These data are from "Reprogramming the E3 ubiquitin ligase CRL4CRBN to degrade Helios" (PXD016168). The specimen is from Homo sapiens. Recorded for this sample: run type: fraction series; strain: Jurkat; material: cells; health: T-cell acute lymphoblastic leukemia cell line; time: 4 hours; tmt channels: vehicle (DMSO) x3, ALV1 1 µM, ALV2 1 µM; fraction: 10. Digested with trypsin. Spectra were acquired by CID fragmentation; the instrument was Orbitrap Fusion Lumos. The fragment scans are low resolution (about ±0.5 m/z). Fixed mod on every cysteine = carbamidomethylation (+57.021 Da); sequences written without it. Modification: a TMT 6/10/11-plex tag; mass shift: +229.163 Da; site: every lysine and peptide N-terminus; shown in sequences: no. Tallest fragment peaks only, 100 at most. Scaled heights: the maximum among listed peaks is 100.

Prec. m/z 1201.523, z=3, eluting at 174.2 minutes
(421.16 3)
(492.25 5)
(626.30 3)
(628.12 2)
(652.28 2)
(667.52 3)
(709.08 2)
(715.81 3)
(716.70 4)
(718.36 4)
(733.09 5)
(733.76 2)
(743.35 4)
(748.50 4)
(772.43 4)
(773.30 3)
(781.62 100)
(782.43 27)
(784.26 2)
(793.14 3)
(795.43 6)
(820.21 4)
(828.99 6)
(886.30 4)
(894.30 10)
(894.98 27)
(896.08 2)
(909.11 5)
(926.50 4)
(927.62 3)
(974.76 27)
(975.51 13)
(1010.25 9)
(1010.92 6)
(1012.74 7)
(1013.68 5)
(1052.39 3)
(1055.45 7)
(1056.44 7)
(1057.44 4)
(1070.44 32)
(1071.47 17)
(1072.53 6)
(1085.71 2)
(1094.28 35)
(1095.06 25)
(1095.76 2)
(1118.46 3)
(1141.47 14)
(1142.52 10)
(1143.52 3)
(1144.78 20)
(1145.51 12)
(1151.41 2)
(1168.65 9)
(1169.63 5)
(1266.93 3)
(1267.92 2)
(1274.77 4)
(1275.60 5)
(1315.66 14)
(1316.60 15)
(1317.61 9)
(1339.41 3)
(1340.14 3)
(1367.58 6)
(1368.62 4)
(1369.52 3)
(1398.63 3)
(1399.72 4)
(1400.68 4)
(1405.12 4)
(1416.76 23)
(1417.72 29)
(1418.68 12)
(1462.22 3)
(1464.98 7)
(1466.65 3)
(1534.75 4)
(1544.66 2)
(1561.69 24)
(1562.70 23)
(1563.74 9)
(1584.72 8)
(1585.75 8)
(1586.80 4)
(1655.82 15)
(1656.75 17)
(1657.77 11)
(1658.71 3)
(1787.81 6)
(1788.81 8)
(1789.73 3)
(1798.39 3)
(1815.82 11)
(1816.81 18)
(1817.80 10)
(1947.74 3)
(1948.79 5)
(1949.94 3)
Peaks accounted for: 743.35 (y6), 1070.44 (y9), 1141.47 (y10), 1367.58 (y12), 1561.69 (y14), 781.62 (y14^2), 1787.81 (y16), 894.30 (y16^2), 1947.74 (y17), 974.76 (y17^2), 1010.25 (y18^2), 1094.28 (y20^2), 1144.78 (y21^2), 1274.77 (y23^2), 795.43 (b4), 926.50 (b5), 1055.45 (b6), 1168.65 (b7), 1315.66 (b8), 1416.76 (b9), 1584.72 (b11), 1655.82 (b12), 1815.82 (b13), 1052.39 (y9-18), 1398.63 (b9-18), 1071.47 (y9 13C), 1142.52 (y10 13C), 1169.63 (b7 13C), 1368.62 (y12 13C), 1562.70 (y14 13C), 1585.75 (b11 13C), 1656.75 (b12 13C), 1948.79 (y17 13C)
ID: CEYLMELM(+15.99)TPAACPEPPPEAPTEDDHDEL
Chance of being right: 0.95
Mods: oxidation on M8
Molecular formula: C150[13C]4H233N34[15N]O56S4
Theoretical neutral mass: 3601.5448 Da
Matched intensity: 54%
Cleavages seen: 14 of 28
From protein: Glucosidase 2 subunit beta (PRKCSH, P14314)
Residues: 500-528
Species: Homo sapiens
Precursor neutral mass: 3601.547 Da
Order not shown by the fragments: C1-L4, P10-A11, P14-E15, P18-E19, P21-E23, D24-L29